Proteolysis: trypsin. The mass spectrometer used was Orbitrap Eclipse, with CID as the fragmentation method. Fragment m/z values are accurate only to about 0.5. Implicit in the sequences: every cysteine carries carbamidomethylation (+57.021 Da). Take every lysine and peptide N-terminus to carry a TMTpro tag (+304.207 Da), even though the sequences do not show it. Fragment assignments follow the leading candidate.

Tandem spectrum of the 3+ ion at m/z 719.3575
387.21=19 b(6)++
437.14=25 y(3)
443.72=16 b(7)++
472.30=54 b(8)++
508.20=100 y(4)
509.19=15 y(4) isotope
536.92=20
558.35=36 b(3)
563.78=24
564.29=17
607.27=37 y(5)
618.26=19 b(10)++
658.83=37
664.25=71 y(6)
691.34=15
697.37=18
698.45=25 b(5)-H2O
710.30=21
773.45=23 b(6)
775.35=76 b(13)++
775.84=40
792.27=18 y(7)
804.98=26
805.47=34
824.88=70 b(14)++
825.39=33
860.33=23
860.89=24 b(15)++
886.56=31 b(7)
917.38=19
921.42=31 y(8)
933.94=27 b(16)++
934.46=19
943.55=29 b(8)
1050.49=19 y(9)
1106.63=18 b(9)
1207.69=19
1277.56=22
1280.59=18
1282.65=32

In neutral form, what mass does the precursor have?
The value is 2155.051 Da, the product of (m/z − 1.00728) and 3.

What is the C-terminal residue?
Arginine, i.e. R.

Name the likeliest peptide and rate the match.
GPVSAGLGYEEQGVAM[+15.9949]DR - near certain, 99%

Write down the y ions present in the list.
y3, y4, y5, y6, y7, y8 and y9.

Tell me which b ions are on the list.
b3, b6, b7, b8, b9, b10, b13, b14, b15 and b16.

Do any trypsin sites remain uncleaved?
No site was missed.

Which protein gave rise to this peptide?
Dihydrolipoyl dehydrogenase (KY5_2165, A0A291Q6R6), residues 268 to 285.